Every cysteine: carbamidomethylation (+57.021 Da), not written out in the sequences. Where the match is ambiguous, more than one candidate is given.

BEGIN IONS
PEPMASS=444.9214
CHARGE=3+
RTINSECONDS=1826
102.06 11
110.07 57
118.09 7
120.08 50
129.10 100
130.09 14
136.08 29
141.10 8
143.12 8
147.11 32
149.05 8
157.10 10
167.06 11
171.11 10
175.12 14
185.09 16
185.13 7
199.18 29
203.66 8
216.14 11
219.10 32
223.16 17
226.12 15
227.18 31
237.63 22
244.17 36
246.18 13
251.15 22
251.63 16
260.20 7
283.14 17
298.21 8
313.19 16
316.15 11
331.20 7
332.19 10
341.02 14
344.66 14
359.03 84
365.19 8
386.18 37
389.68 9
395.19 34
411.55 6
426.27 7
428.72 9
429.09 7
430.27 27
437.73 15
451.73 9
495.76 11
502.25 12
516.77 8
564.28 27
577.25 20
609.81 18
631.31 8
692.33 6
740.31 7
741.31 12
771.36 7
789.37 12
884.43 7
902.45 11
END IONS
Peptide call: PAATHHYLVVPK 50%
Ion assignments: y1-H2O at 129.10, Imm-H at 110.07, y2 at 244.17, y1 at 147.11, Imm-Y at 136.08, y1-NH3 at 130.09, b9++ at 495.76, b7++ at 389.68, a2 at 141.10

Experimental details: The sample was obtained from Homo sapiens. Sample conditions: run type: pooled QC; method: Q Exactive HF-X, label-free data-dependent acquisition, unfractionated. Cleavage enzyme: trypsin. Fragmentation by HCD.